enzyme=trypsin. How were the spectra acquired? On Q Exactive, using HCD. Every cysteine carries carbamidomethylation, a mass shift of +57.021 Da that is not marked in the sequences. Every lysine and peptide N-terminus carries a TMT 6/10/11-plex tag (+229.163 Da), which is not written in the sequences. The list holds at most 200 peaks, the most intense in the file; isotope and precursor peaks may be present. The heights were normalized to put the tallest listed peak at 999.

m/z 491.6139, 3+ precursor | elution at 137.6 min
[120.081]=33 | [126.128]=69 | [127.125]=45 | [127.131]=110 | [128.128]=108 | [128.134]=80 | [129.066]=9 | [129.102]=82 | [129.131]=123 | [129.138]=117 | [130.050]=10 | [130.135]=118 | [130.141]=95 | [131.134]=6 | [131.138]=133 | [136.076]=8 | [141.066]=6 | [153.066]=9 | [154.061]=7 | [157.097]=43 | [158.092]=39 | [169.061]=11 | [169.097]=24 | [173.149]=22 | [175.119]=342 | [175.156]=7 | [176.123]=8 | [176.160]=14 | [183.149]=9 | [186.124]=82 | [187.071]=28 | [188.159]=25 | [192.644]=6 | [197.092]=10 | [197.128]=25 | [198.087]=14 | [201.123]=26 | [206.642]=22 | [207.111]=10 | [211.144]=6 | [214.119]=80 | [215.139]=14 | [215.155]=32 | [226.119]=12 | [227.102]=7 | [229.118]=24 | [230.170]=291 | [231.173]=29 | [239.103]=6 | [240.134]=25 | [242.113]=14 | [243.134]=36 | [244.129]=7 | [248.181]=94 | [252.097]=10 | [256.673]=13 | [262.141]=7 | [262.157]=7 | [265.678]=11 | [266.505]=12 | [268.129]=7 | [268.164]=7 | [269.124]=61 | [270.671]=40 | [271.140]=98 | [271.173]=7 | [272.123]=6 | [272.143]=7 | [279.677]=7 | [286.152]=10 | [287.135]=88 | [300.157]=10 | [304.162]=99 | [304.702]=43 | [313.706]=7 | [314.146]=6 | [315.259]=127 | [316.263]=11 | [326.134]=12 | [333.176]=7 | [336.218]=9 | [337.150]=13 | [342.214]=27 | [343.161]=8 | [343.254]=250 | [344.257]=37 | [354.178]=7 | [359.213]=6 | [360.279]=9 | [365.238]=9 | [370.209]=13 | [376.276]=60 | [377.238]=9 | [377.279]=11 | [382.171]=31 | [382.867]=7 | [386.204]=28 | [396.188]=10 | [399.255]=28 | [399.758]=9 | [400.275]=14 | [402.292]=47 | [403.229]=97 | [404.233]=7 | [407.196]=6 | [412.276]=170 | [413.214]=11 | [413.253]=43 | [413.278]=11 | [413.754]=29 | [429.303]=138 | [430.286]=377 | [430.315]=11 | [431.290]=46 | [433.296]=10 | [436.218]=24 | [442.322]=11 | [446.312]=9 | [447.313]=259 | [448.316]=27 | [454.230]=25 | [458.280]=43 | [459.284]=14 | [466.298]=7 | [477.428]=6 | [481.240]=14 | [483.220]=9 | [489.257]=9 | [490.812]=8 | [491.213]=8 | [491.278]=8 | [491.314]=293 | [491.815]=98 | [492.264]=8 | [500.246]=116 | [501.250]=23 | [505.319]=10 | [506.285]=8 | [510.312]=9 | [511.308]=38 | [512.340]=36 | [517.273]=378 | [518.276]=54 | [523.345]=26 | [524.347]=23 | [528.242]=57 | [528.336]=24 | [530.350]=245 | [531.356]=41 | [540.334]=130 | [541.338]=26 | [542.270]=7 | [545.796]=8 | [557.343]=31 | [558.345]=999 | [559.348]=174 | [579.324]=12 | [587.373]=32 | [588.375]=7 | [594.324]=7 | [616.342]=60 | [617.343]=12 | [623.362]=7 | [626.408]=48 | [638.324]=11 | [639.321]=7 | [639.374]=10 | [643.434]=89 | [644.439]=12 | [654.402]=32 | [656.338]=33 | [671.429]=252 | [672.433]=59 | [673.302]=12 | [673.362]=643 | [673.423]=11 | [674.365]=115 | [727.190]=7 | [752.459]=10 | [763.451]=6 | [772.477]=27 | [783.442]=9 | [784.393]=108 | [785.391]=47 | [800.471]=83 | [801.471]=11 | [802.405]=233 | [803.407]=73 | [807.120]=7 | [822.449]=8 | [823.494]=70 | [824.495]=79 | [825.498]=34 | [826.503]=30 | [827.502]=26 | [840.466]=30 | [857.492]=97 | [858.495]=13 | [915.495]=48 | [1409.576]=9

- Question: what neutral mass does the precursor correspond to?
  With 1.00728 as the proton mass, (m/z − 1.00728) × 3 = 1471.820 Da.

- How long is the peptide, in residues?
  It has 11 residues.

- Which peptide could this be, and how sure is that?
  LSQLEGVNVER [0.99]

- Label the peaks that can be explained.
  126.128 is tag reporter, 127.125 is tag reporter, 127.131 is tag reporter, 128.128 is tag reporter, 128.134 is tag reporter, 129.102 is int(GV-28), 129.131 is tag reporter, 129.138 is tag reporter, 130.135 is tag reporter, 130.141 is tag reporter, 131.134 is tag reporter, 131.138 is tag reporter, 157.097 is int(GV), 158.092 is y_1-17, 169.061 is int(EG-18), 175.119 is y_1, 176.123 is y_1 isotope, 186.124 is int(VN-28), 187.071 is int(EG), 201.123 is int(VE-28), 214.119 is int(VN), 215.139 is int(LE-28), 229.118 is int(VE), 230.170 is whole tag, 231.173 is whole tag isotope, 243.134 is int(LE), 271.140 is int(GVN), 272.143 is int(GVN) isotope, 286.152 is y_2-18, 287.135 is y_2-17, 300.157 is int(LEG), 304.162 is y_2, 315.259 is a_1, 316.263 is a_1 isotope, 343.161 is int(NVE), 343.254 is b_1, 344.257 is b_1 isotope, 370.209 is int(GVNV), 386.204 is y_3-17, 402.292 is a_2, 403.229 is y_3, 404.233 is y_3 isotope, 412.276 is b_2-18, 413.278 is b_2-18 isotope, 430.286 is b_2, 431.290 is b_2 isotope, 500.246 is y_4-17, 501.250 is y_4-17 isotope, 517.273 is y_4, 518.276 is y_4 isotope, 530.350 is a_3, 531.356 is a_3 isotope, 540.334 is b_3-18, 541.338 is b_3-18 isotope, 558.345 is b_3, 559.348 is b_3 isotope, 616.342 is y_5, 617.343 is y_5 isotope, 643.434 is a_4, 644.439 is a_4 isotope, 654.402 is b_4-17, 656.338 is y_6-17, 671.429 is b_4, 672.433 is b_4 isotope, 673.362 is y_6, 674.365 is y_6 isotope, 772.477 is a_5, 783.442 is b_5-17, 784.393 is y_7-18, 785.391 is y_7-18 isotope, 800.471 is b_5, 801.471 is b_5 isotope, 802.405 is y_7, 803.407 is y_7 isotope, 840.466 is b_6-17, 857.492 is b_6, 858.495 is b_6 isotope, 915.495 is y_8